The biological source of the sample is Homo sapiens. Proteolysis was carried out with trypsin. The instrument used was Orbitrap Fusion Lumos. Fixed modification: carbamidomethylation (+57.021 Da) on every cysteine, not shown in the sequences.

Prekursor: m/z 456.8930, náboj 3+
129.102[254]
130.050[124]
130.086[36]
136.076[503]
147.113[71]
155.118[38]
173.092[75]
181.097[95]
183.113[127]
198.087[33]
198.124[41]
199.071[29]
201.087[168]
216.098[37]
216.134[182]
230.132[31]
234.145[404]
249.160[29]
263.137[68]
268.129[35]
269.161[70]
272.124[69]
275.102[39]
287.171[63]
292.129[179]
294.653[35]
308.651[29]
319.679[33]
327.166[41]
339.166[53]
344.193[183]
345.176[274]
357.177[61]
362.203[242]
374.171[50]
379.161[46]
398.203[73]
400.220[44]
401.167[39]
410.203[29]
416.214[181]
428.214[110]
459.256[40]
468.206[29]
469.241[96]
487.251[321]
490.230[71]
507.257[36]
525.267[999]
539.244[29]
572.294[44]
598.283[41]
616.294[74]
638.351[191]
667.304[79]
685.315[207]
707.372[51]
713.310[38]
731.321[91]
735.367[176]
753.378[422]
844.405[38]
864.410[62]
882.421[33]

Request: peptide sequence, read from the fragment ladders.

Precursor: m/z 456.8930; charge: 3+; neutral mass: 1367.657 Da.

y ions in order from the C-terminus, measured from water plus a proton (19.018):
y1 147.113: +128.095 = K
y2 234.145: +87.032 = S
y3 362.203: +128.058 = Q
y4 525.267: +163.064 = Y
y5 638.351: +113.084 = L/I
y6 753.378: +115.027 = perhaps D
y7 882.421: +129.043 = E
Remaining mass between the last y ion and MH+: 486.24 = an unread stretch

The b ions, taken from the N-terminus, build up from a proton (1.007):
b2 216.134: +215.127 = a gap consistent with K + S
b3 287.171: +71.037 = A
b4 416.214: +129.043 = E
b5 487.251: +71.037 = A
b6 616.294: +129.043 = E
b7 731.321: +115.027 = perhaps D
b8 844.405: +113.084 = L/I

These steps get as far as <gap 215.127>AEAE<gap 115.027>LYQSK, leaving the gaps open. Mass does not tell L from I, so L stands for either.

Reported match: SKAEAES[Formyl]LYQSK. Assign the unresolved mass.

SK accounts for the 215.127 gap (calc. 215.127).
S[Formyl] accounts for the 115.027 gap (calc. 115.027).
Whole peptide: calculated 1367.657 Da, measured 1367.657.

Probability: 0.90
Peaks accounted for: 525.267 y4, 136.076 immonium Y, 753.378 y6, 234.145 y2, 487.251 b5, 345.176 y3-NH3, 129.102 y1-H2O, 362.203 y3, 638.351 y5, 344.193 y3-H2O, 216.134 b2, 416.214 b4, 292.129 internal YQ, 735.367 y6-H2O, 201.087 internal AE, 469.241 b5-H2O, 731.321 b7, 173.092 y3-NH3++, 616.294 b6, 398.203 b4-H2O, 147.113 y1, 269.161 b3-H2O, 272.124 internal AEA, 263.137 y4++, 287.171 b3, 864.410 y7-H2O, 379.161 internal YQS, 400.220 internal KAEA, 598.283 b6-H2O, 198.124 b2-H2O, 459.256 a5, 401.167 internal AEAE, 713.310 b7-H2O, 844.405 b8, 216.098 internal QS, 507.257 y4-H2O, 130.086 y1-NH3, 319.679 y5++, 882.421 y7, 198.087 internal QS-H2O, 308.651 b6++